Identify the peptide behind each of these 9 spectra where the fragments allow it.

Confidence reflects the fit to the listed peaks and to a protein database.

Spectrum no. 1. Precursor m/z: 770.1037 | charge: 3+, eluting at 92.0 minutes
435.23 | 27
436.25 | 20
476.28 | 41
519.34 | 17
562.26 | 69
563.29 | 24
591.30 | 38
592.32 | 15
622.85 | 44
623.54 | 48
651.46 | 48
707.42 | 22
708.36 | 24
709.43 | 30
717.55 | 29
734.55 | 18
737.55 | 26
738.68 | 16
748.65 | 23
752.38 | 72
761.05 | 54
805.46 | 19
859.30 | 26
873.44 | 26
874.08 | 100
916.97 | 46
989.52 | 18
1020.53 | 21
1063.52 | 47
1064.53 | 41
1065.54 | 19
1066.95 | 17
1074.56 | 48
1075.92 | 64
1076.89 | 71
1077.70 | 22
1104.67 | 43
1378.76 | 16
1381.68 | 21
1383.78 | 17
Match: (tmtpro)-AADHLK(tmtpro)PFLDDSTLR as its M+1 isotope
Chance of being right: 99%
Could also be: n/a
Species: Homo sapiens
Peak annotations: 476.28: y4 | 562.26: b3 | 563.29: b3 isotope | 591.30: y5 | 592.32: y5 isotope | 622.85: b6++ | 748.65: y10++ | 805.46: y11++ | 859.30: b10++ | 873.44: y12++ | 916.97: b11++ | 1063.52: y9 | 1066.95: b14++

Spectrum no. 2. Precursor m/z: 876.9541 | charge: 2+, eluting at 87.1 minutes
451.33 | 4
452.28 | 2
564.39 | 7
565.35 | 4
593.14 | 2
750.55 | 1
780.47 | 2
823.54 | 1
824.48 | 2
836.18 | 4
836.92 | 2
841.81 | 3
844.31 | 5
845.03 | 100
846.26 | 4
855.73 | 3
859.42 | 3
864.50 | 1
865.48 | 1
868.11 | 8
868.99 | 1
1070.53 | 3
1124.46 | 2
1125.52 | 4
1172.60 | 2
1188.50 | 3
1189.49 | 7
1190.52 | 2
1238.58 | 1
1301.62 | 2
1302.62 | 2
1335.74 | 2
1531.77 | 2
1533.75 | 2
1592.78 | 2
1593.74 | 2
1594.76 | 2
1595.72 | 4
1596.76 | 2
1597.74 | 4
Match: (tmtpro)-M(ox)EC(cam)FNADLK(tmtpro) as its M+1 isotope
Chance of being right: 70%
Could also be: n/a
Peak annotations: 451.33: y1 | 564.39: y2 | 1188.50: b7 | 1301.62: b8

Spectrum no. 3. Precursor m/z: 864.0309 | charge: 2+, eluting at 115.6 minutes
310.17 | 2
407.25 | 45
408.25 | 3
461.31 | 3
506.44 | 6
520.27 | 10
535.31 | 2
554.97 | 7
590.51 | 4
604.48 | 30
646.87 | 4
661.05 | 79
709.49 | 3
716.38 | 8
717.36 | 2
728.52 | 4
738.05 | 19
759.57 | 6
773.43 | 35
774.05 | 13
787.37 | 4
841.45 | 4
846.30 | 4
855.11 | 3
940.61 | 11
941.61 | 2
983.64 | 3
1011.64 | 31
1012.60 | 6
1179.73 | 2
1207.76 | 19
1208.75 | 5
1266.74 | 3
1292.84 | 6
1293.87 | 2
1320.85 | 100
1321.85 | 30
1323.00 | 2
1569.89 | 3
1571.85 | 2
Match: (tmtpro)-RPGIIVAPVLPGAY
Chance of being right: 99%
Could also be: n/a
Mass error: +0.4 ppm | Species: Homo sapiens | Peptide ends: one end was not made by the enzyme
Peak annotations: 310.17: y3 | 407.25: y4 | 408.25: y4 isotope | 461.31: b1 | 506.44: b7++ | 520.27: y5 | 554.97: b8++ | 604.48: b9++ | 661.05: b10++ | 709.49: b11++ | 716.38: y7 | 717.36: y7 isotope | 728.52: b4 | 738.05: b12++ | 773.43: b13++ | 787.37: y8 | 841.45: b5 | 855.11: precursor-H2O++ | 940.61: b6 | 941.61: b6 isotope | 983.64: a7 | 1011.64: b7 | 1012.60: b7 isotope | 1179.73: a9 | 1207.76: b9 | 1208.75: b9 isotope | 1266.74: y13 | 1292.84: a10 | 1320.85: b10 | 1321.85: b10 isotope

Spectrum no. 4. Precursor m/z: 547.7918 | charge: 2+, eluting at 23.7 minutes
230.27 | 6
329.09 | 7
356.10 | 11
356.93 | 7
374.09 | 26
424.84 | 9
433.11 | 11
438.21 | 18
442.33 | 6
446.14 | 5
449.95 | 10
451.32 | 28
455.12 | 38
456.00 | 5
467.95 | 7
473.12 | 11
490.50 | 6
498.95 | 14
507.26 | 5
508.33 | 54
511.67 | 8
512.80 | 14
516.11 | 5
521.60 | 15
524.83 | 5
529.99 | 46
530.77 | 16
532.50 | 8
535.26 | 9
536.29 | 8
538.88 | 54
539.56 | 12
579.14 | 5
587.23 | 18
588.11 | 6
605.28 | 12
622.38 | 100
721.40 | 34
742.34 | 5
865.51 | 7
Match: NDGSVNGK(tmtpro)
Chance of being right: 99%
Could also be: n/a
Mass error: +0.2 ppm | Species: Homo sapiens
Peak annotations: 356.10: b4-H2O | 374.09: b4 | 451.32: y1 | 455.12: b5-H2O | 456.00: b5-H2O isotope | 473.12: b5 | 508.33: y2 | 538.88: precursor-H2O++ | 587.23: b6 | 588.11: b6 isotope | 605.28: y3-NH3 | 622.38: y3 | 721.40: y4 | 865.51: y6

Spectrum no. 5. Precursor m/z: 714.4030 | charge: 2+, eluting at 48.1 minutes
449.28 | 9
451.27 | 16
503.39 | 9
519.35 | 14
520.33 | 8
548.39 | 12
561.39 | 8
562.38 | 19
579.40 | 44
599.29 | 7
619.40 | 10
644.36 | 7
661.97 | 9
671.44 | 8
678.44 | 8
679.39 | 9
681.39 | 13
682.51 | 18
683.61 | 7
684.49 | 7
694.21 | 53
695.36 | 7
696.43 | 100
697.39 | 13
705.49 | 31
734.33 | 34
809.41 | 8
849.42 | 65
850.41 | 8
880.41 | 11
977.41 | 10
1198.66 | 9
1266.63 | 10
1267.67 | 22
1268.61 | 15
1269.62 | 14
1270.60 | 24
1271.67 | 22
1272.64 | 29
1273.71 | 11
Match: (tmtpro)-GSVADDQK(tmtpro)
Chance of being right: 99%
Could also be: n/a
Mass error: +0.1 ppm | Peptide ends: one end was not made by the enzyme
Peak annotations: 449.28: b2 | 451.27: y1 | 548.39: b3 | 561.39: y2-H2O | 562.38: y2-NH3 | 579.40: y2 | 619.40: b4 | 694.21: y3 | 695.36: y3 isotope | 705.49: precursor-H2O++ | 734.33: b5 | 809.41: y4 | 849.42: b6 | 850.41: b6 isotope | 880.41: y5 | 977.41: b7

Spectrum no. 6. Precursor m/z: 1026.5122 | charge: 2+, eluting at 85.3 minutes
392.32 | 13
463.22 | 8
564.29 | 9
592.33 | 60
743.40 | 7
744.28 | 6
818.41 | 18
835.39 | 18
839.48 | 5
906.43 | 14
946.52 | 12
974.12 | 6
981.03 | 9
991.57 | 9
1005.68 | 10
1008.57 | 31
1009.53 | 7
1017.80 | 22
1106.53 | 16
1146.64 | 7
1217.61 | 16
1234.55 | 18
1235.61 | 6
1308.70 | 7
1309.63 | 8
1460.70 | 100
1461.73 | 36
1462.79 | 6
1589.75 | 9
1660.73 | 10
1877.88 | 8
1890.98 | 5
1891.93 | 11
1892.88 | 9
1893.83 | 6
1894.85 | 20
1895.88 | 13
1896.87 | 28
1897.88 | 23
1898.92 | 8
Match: (tmtpro)-SAEPEQSLAC(cam)QC(cam)LVR
Chance of being right: 99%
Could also be: n/a
Mass error: -0.1 ppm | Species: Bos taurus | Peptide ends: one end was not made by the enzyme
Peak annotations: 392.32: b1 | 463.22: b2 | 564.29: a3 | 592.33: b3 | 818.41: b5 | 835.39: y6 | 906.43: y7 | 946.52: b6 | 1017.80: precursor-H2O++ | 1106.53: y9 | 1146.64: b8 | 1217.61: b9 | 1234.55: y10 | 1235.61: y10 isotope | 1460.70: y12 | 1461.73: y12 isotope | 1589.75: y13 | 1660.73: y14 | 1877.88: b14

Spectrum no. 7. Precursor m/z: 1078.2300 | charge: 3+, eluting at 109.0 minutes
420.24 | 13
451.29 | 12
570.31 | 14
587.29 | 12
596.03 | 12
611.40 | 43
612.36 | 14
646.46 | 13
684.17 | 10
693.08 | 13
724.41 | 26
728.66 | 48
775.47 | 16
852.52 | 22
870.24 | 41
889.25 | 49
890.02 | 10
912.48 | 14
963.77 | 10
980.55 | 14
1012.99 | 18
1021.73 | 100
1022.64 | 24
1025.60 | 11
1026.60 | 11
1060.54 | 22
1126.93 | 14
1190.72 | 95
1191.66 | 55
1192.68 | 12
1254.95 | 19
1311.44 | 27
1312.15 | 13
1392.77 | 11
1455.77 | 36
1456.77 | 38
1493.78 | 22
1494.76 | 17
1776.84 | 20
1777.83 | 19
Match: (tmtpro)-DIIEHLNTSGAPADTSDPLQQIC(cam)K(tmtpro) as its M+1 isotope
Chance of being right: 75%
Could also be: (tmtpro)-DIIEHLN(deam)TSGAPADTSDPLQQIC(cam)K(tmtpro) [10%]
Species: Homo sapiens
Peak annotations (first sequence): 420.24: b1 | 451.29: y1 | 570.31: b7++ | 596.03: y7++ | 611.40: y2 | 612.36: y2 isotope | 646.46: b3 | 693.08: b10++ | 724.41: y3 | 728.66: b11++ | 775.47: b4 | 852.52: y4 | 870.24: b14++ | 889.25: y13++ | 912.48: b5 | 980.55: y5 | 1012.99: b17-NH3++ or b17-H2O++ | 1021.73: b17++ | 1025.60: b6 | 1126.93: b19++ | 1190.72: y7 | 1191.66: y7 isotope | 1254.95: b21++ | 1311.44: b22++ | 1392.77: y9 | 1455.77: b11 | 1456.77: b11 isotope | 1493.78: y10 | 1494.76: y10 isotope | 1776.84: y13 | 1777.83: y13 isotope

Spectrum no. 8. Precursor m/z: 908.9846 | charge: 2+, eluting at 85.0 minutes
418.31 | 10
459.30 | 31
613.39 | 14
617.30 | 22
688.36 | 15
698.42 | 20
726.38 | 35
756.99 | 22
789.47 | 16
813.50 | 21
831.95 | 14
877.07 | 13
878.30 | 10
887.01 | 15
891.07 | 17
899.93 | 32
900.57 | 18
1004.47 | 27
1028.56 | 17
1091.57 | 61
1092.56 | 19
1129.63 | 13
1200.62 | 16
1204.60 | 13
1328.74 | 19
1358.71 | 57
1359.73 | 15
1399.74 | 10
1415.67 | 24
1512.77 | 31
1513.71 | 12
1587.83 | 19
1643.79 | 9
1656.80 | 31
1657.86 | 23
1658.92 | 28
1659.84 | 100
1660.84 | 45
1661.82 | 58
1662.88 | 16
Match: (tmtpro)-PGPGLSSQTAGAAGWR
Chance of being right: 99%
Could also be: n/a
Mass error: -0.3 ppm | Species: Homo sapiens
Peak annotations: 418.31: y3 | 459.30: b2 | 613.39: b4 | 617.30: y6 | 688.36: y7 | 698.42: a5 | 726.38: b5 | 789.47: y8 | 813.50: b6 | 899.93: precursor-H2O++ | 1004.47: y10 | 1028.56: b8 | 1091.57: y11 | 1092.56: y11 isotope | 1129.63: b9 | 1200.62: b10 | 1204.60: y12 | 1328.74: b12 | 1358.71: y14 | 1359.73: y14 isotope | 1399.74: b13 | 1415.67: y15

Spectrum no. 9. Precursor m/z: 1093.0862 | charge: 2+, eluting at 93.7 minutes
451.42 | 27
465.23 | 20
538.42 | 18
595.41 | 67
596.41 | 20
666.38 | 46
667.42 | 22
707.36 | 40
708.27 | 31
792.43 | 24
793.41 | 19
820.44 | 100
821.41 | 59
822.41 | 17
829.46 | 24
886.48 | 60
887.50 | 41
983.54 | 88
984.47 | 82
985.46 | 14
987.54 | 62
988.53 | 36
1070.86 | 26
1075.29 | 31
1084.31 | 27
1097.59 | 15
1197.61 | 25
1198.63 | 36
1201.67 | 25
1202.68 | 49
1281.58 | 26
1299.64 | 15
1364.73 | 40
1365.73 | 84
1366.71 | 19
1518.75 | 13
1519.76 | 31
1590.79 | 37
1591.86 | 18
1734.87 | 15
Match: (tmtpro)-C(cam)QNIYLTTGYAGSK(tmtpro) as its M+1 isotope
Chance of being right: 50%
Could also be: (tmtpro)-C(cam)Q(deam)NIYLTTGYAGSK(tmtpro) [30%]; (tmtpro)-C(cam)QN(deam)IYLTTGYAGSK(tmtpro) [20%]
Deamidation and a 13C precursor both add about 1 Da.
Species: Homo sapiens
Peak annotations (first sequence): 451.42: y1 | 465.23: b1 | 538.42: y2 | 595.41: y3 | 596.41: y3 isotope | 666.38: y4 | 667.42: y4 isotope | 707.36: b3 | 792.43: a4 | 820.44: b4 | 821.41: b4 isotope | 829.46: y5 | 886.48: y6 | 887.50: y6 isotope | 983.54: b5 | 987.54: y7 | 988.53: y7 isotope | 1197.61: b7 | 1201.67: y9 | 1281.58: b8-NH3 | 1364.73: y10 | 1518.75: b10 | 1591.86: y12

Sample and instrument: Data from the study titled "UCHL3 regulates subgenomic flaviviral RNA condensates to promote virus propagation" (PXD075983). The sample originates from Homo sapiens. The study asks which host proteins associate with Zika virus subgenomic flaviviral RNA (sfRNA) during infection. HEK293 cells expressing a BoxB-tagged sfRNA or a control RNA motif together with the BASU biotin ligase were infected with Zika virus or mock-infected, and biotinylated proteins were captured on streptavidin and quantified by isobaric-labelled LC-MS/MS. Sample details: strain: HEK293; material: streptavidin pulldown of cell lysate; extract: biotinylated proteins (BASU proximity labelling, streptavidin enrichment); mixed conditions: ZIKV sfRNA-BoxB or control RNA motif, Zika virus or mock infection. Enzymatic digestion was performed using trypsin. The spectra come from Q Exactive HF, and fragmentation was by CID. Low-resolution MS/MS; allow 0.5 m/z on fragment masses.